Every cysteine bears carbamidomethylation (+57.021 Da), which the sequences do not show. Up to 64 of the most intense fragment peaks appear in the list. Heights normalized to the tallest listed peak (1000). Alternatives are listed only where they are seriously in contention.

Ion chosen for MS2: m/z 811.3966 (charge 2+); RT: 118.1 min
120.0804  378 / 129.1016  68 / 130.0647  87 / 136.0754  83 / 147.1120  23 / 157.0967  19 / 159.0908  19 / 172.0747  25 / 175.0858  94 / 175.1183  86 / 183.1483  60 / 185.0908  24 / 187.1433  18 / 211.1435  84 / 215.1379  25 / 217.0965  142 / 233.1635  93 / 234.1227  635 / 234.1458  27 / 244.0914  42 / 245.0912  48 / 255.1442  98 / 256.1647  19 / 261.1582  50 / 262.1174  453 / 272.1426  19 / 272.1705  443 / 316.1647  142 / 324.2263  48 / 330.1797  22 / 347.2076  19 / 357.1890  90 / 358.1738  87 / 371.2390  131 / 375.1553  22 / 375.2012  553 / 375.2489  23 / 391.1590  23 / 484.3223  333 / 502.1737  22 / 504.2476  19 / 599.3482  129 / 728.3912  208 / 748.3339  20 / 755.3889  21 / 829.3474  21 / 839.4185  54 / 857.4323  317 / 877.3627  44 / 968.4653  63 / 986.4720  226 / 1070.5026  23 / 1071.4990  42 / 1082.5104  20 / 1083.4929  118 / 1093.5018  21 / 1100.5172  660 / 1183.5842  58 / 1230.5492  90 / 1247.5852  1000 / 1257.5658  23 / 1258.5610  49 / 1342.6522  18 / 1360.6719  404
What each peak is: imm(F) (120.0804) | y_1 (175.1183) | internal FL-CO (233.1635) | a_2 (234.1227) | internal NE (244.0914) | b_2-NH3 (245.0912) | y_2-NH3 (255.1442) | internal FL (261.1582) | b_2 (262.1174) | y_2 (272.1705) | a_3 (347.2076) | b_3-H2O (357.1890) | b_3-NH3 (358.1738) | y_3 (371.2390) | b_3 (375.2012) | internal FNE (391.1590) | y_4 (484.3223) | internal NEEE (502.1737) | y_5 (599.3482) | y_6 (728.3912) | b_6-NH3 (748.3339) | y_7-H2O (839.4185) | y_7 (857.4323) | b_7-NH3 (877.3627) | y_8-H2O (968.4653) | y_8 (986.4720) | y_9-H2O (1082.5104) | y_9-NH3 (1083.4929) | y_9 (1100.5172) | y_10-NH3 (1230.5492) | y_10 (1247.5852) | y_11-H2O (1342.6522) | y_11 (1360.6719)
Candidate peptides:
1. NFLFNEEEDLVPR 99%
Formula: C73H108N18O24
Calculated monoisotopic mass: 1620.7784 Da
Precursor error: +0.2 ppm
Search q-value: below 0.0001
Protein match: sphinganine-1-phosphate aldolase (MEDL_7266, A0A8S3QE47)
Residues: 51-63
Taxon: Mytilus edulis
Neutral mass: 1620.779 Da
Residues whose order the peaks leave open: N1-F2

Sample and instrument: This sample is of Mytilus edulis origin. Proteins were proteolysed with trypsin. Measurements were performed with Q Exactive as the instrument.